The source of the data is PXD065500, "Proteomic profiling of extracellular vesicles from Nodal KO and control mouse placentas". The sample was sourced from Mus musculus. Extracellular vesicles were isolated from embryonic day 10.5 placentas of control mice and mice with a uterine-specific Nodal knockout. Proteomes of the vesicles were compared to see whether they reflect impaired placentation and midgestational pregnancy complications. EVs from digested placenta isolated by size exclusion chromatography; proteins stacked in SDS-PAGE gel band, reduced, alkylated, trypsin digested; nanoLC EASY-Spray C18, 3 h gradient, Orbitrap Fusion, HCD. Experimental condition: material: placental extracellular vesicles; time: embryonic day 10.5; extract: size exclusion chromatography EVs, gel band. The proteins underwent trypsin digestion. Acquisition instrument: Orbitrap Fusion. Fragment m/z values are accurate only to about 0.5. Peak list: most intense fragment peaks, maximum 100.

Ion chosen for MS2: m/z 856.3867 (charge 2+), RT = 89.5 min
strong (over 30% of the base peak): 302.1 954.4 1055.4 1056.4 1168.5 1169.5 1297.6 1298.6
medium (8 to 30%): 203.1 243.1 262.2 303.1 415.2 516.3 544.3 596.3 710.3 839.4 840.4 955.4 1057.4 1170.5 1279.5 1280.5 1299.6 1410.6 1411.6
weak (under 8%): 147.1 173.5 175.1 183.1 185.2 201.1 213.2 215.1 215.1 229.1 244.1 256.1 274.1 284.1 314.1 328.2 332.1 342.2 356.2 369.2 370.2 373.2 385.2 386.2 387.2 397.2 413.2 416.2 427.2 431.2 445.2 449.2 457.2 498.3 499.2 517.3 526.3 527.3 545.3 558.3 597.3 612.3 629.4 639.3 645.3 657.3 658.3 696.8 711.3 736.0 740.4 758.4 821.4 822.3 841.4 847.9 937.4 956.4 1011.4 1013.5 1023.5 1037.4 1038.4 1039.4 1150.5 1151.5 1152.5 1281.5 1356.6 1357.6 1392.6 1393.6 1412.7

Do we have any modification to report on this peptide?
Yes; oxidation on M11 and oxidation on M12.

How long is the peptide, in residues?
14 residues.

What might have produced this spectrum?
DLADKESLENM(ox)M(ox)QR (high, 99%)

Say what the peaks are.
mz,ion
1297.6,y10
1169.5,y9
1298.6,y10 iso1
415.2,b4
1170.5,y9 iso1
1279.5,y10-H2O
1280.5,y10-H2O iso1
175.1,y1
526.3,b5-NH3
1151.5,y9-H2O
387.2,a4
201.1,a2
416.2,b4 iso1
1023.5,y8-NH3
397.2,b4-H2O
527.3,b5-NH3 iso1
229.1,b2
1392.6,b12-NH3
1393.6,b12-NH3 iso1

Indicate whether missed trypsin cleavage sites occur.
Missed after K5; count 1.

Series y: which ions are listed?
y1, y9 and y10.

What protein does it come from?
Citron Rho-interacting kinase (Cit, P49025), residues 776 to 789.

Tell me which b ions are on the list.
b2 and b4.